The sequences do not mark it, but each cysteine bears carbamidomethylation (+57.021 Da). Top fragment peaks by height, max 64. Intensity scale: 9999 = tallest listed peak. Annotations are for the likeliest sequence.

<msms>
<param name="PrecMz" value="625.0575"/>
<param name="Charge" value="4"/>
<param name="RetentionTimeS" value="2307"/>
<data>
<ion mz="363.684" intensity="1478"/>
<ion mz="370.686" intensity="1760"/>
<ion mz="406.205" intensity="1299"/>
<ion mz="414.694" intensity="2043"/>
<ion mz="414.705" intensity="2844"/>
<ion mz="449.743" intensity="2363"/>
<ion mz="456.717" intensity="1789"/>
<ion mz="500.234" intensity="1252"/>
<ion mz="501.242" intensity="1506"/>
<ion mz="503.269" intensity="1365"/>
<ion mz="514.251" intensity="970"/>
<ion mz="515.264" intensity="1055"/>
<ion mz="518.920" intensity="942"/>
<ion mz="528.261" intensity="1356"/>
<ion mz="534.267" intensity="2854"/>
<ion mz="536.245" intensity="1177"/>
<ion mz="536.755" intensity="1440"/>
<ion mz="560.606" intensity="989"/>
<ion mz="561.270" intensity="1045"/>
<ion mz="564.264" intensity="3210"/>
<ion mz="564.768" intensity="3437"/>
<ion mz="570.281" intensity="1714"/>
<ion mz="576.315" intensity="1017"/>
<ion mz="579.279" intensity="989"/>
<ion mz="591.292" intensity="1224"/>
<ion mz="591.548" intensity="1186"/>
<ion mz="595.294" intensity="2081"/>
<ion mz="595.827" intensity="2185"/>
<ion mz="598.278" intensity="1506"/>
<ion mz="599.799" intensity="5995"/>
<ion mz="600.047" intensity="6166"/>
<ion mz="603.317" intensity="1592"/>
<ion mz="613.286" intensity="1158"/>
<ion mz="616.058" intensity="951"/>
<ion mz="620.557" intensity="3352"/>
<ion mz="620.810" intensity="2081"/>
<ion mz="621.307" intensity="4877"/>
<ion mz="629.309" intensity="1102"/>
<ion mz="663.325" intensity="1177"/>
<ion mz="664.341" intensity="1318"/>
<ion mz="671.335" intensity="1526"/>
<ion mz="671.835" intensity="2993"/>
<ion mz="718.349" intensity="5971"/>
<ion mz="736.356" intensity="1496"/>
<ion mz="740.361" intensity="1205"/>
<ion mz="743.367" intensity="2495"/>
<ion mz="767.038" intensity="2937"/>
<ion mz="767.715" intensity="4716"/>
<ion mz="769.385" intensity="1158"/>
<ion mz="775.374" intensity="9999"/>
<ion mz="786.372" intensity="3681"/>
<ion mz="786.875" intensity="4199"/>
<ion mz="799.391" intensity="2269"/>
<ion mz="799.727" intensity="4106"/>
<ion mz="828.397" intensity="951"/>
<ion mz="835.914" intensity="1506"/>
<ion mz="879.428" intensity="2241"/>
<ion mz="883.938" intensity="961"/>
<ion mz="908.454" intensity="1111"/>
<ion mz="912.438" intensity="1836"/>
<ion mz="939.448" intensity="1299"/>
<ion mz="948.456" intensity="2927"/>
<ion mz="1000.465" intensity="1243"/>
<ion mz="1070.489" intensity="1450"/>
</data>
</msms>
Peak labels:
534.267 y4
621.307 y5 +S
718.349 y6 +P
775.374 y7 +G
912.438 y8 +H
456.717 y8^2+
500.234 y9^2+ +S
1070.489 y10 +A
564.264 y11^2+ +G
620.810 y12^2+ +L
671.335 y13^2+ +T
786.372 y15^2+ +TE
835.914 y16^2+ +V
879.428 y17^2+ +S
743.367 y21^3+
767.038 y22^3+ +A
799.391 y23^3+ +P
599.799 y23^4+
603.317 b6
740.361 b7 +H
370.686 b7^2+
629.309 b12^2+
939.448 y18-17^2+
908.454 b9-18
620.557 precursor-18^4+
501.242 int(YLHS)
564.768 y11^2+ 13C
600.047 y23^4+ 13C
786.875 y15^2+ 13C
799.727 y23^3+ 13C
First choice: TPAGYLHSVTETLGASHGPSPFDR
Estimated confidence: 99%
Elemental formula: C110H165N31O36 | Mass error: -1.0 ppm | Bonds covered: 17 of 23 | Protein match: Tail terminator (18, Q9B0A3) | Observed mass: 2496.201 Da

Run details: The sample was taken from Mycobacterium phage Bxb1. Recorded for this sample: material: purified phage particles; extract: SDS lysate, S-trap tryptic digest. The protease used was trypsin. Data were collected on timsTOF Pro 2.